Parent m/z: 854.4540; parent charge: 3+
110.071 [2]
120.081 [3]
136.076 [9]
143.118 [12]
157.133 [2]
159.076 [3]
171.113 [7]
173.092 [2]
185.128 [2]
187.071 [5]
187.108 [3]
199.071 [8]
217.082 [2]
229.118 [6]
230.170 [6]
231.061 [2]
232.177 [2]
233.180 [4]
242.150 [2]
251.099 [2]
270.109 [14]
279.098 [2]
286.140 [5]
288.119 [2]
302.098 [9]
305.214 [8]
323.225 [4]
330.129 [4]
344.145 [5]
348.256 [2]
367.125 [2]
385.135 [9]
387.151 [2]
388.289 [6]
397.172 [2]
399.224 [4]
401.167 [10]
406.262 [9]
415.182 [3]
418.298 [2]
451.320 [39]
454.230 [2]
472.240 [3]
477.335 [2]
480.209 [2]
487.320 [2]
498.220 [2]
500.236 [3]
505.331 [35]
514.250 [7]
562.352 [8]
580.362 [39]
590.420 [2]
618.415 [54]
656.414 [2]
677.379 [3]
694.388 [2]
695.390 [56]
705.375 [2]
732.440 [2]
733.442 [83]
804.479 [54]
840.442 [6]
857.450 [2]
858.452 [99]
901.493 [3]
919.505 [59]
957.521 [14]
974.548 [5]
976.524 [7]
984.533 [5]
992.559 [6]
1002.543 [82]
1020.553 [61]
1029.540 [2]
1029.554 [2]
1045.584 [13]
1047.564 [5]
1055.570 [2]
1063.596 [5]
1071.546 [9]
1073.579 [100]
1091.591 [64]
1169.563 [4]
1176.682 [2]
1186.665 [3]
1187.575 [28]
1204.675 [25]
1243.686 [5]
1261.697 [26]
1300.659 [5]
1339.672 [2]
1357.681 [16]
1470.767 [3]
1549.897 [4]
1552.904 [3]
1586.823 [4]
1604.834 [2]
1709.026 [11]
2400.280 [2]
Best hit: (tmtpro)-TVIDADTALGIDDVYDEK(tmtpro)
Confidence: 0.99
Calculated mass: 2560.3405 Da | Backbone bonds with an ion: 16 of 17 | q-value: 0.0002 | Measured neutral mass: 2560.340 Da | Residues whose order the peaks leave open: none
Peaks accounted for: 136.076 -> imm(Y); 143.118 -> int. LG-CO; 157.133 -> int. AL-CO; 159.076 -> int. DA-CO; 171.113 -> int. LG; 173.092 -> int. TA; 185.128 -> int. AL; 187.071 -> int. DA; 199.071 -> int. DT-H2O; 217.082 -> int. DT; 229.118 -> int. ID; 231.061 -> int. DD; 242.150 -> int. ALG; 270.109 -> int. ADT-H2O; 279.098 -> int. YD; 286.140 -> int. GID; 288.119 -> int. ADT; 302.098 -> int. DAD; 305.214 -> cleaved tag; 330.129 -> int. DDV; 344.145 -> int. IDD; 399.224 -> int. VIDA; 401.167 -> int. GIDD; 406.262 -> b1; 415.182 -> int. IDAD; 451.320 -> y1; 477.335 -> a2; 487.320 -> b2-H2O; 505.331 -> b2; 562.352 -> y2-H2O; 580.362 -> y2; 590.420 -> a3; 618.415 -> b3; 677.379 -> y3-H2O; 695.390 -> y3; 733.442 -> b4; 804.479 -> b5; 840.442 -> y4-H2O; 858.452 -> y4; 901.493 -> b6-H2O; 919.505 -> b6; 957.521 -> y5; 992.559 -> a7; 1002.543 -> b7-H2O; 1020.553 -> b7; 1063.596 -> a8; 1073.579 -> b8-H2O; 1091.591 -> b8; 1169.563 -> y7-H2O; 1176.682 -> a9; 1186.665 -> b9-H2O; 1187.575 -> y7; 1204.675 -> b9; 1243.686 -> b10-H2O; 1261.697 -> b10; 1300.659 -> y8; 1339.672 -> y9-H2O; 1357.681 -> y9; 1470.767 -> y10; 1586.823 -> b13-H2O; 1604.834 -> b13

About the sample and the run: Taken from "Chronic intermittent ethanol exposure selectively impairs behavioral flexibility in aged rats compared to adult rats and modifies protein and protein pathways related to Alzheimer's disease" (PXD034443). The sample was obtained from Rattus norvegicus. Sample conditions: material: hippocampus; time: aged (70 weeks old at start); tmt mix: ethanol gavage and water gavage rats; fraction: 14. Proteolytic enzyme: trypsin. The peptides were measured on Q Exactive HF.